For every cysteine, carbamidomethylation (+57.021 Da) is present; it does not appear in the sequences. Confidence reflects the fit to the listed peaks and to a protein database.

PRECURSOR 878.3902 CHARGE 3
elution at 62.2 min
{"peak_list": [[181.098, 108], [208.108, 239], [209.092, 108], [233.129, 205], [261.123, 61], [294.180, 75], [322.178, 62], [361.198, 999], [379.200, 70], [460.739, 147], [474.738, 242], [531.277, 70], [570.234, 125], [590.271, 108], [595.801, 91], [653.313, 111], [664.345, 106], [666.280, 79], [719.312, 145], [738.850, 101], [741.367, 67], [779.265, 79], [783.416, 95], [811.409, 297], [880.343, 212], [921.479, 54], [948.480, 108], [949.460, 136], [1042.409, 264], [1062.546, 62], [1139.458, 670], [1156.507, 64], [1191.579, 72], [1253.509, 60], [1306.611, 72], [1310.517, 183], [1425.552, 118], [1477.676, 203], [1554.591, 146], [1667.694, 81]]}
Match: QPIGGTQFHLEDGNPYCENDWR
Confidence in the match: probable
Mods: only the fixed ones
Elemental formula: C114H161N33O38S
Explained intensity: 86%
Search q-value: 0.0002
Protein match: PDZ and LIM domain protein Zasp (DPMN_030916, A0A9D4RGT9)
Location: 386-407
Organism: Dreissena polymorpha
Fragment ions:
208.11	b2-H2O
209.09	b2-NH3
233.13	int PY-CO
261.12	int PY
322.18	b3-NH3
361.20	y2
379.20	b4-NH3
474.74	b9-H2O(2+)
531.28	b10-H2O(2+)
570.23	y8(2+)
590.27	y4
595.80	b11-H2O(2+)
653.31	b12-H2O(2+)
664.35	b7-H2O
719.31	y5
738.85	b14-H2O(2+)
779.27	int PYCEND
811.41	b8-H2O
948.48	b9-H2O
949.46	b9-NH3
1042.41	y7
1062.55	b10-NH3
1139.46	y8
1191.58	b11-NH3
1253.51	y9
1306.61	b12-NH3
1310.52	y10
1425.55	y11
1477.68	b14-NH3
1554.59	y12
1667.69	y13

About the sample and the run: The sample material stems from Dreissena polymorpha. The digesting enzyme was trypsin. Run on Q Exactive.